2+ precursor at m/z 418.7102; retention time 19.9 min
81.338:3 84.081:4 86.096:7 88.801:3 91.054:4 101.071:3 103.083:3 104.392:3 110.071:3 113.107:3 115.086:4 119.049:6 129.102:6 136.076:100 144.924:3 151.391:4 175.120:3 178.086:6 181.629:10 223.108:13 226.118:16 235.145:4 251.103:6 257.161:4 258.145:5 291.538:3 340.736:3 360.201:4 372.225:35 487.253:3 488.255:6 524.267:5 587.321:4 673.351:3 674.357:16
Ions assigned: y3 372.225, y4 487.253, y6 673.351, b2 251.103, y1-H2O 129.102, y2-H2O 257.161, y2-NH3 258.145, a2 223.108, int PQ 226.118, K-NH3 immonium 84.081, Q immonium 101.071, Y immonium 136.076
Peptide call: YSVDPQK (probable)
Chemical formula: C37H57N9O13 | Bonds covered: 4 of 6 | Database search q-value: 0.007 | Measured neutral mass: 835.406 Da

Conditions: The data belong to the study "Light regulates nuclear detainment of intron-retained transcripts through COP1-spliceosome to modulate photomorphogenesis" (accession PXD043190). The biological material was derived from Arabidopsis thaliana. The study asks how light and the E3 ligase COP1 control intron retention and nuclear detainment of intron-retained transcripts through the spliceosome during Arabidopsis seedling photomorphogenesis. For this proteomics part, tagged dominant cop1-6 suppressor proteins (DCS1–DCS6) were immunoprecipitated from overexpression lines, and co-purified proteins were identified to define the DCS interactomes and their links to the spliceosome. Experimental condition: genotype: DCS3 overexpression (HA tag); treatment: immunoprecipitation bait DCS3 (HA tag). Proteolysis: trypsin. Instrument = Orbitrap Fusion; fragmentation = HCD.